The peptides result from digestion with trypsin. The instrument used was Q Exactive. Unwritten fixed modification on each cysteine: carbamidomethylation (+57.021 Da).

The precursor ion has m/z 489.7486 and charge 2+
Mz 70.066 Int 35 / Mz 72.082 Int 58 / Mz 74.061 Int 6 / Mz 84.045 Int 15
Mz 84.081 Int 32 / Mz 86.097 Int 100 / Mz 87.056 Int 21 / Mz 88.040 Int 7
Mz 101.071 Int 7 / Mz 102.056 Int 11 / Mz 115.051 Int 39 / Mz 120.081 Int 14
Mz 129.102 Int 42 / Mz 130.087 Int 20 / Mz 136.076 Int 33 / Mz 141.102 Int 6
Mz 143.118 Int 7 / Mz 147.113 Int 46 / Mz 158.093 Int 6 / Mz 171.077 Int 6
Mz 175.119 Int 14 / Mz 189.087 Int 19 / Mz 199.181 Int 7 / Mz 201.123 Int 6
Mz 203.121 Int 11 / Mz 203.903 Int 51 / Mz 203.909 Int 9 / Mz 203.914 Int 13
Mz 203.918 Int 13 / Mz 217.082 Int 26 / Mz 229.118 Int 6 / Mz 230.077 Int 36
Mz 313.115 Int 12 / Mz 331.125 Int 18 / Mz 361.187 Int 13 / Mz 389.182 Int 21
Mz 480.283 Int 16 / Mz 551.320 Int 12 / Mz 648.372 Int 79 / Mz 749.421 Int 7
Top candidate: GGDTPAGYLK
Confidence: 99%
Other possibilities: none close
Chemical formula: C43H67N11O15 | Precursor mass error: +0.9 ppm | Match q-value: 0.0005 | Order not fixed by the main ion series: G7-L9
What each peak is: imm P = 70.07; imm T = 74.06; imm K-NH3 = 84.08; imm L/I = 86.10; a2 = 87.06; imm D = 88.04; b2 = 115.05; y1-H2O = 129.10; y1-NH3 = 130.09; imm Y = 136.08; y1 = 147.11; DT-CO internal = 189.09; DT internal = 217.08; b3 = 230.08; b4-H2O = 313.12; b4 = 331.13; PAGY internal = 389.18; y4 = 480.28; y5 = 551.32; y6 = 648.37; y7 = 749.42